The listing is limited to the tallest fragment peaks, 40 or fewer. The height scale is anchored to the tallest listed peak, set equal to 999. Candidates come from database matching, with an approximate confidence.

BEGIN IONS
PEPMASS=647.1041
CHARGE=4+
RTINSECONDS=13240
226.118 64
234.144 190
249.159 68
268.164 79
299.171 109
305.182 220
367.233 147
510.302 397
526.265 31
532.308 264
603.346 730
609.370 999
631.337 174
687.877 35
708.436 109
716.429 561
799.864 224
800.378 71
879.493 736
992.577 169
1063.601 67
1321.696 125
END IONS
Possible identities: {"NKPVAVVGGGNTAVEEALYLANIASK": "90%"}
Calculated mass: 2584.3861 Da
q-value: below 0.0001
Source protein: Thioredoxin reductase (trxB, Q88PR2)
Residues: 146-171
Organism: Pseudomonas putida
Order not fixed by the main ion series: N1-A5, N11-V14, E15-A17, L18-Y19, N22-I23, S25-K26
Explained peaks: b2-NH3 at 226.12, y2 at 234.14, internal PVA at 268.16, internal LAN at 299.17, y3 at 305.18, internal PVAV at 367.23, b5 at 510.30, y5 at 532.31, y6 at 603.35, b6 at 609.37, b7 at 708.44, y7 at 716.43, b10 at 879.49, y9 at 992.58, y12 at 1321.70

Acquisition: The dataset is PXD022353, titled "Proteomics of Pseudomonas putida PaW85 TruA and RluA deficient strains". Species sampled: Pseudomonas putida KT2440. Conditions of this sample: strain: PaW85 (KT2440 isogenic); material: whole cells; genotype: rluA deletion; medium: M9 glucose + casamino acids; time: mid-log phase. The protein sample was treated with trypsin for digestion. Instrument | LTQ Orbitrap XL.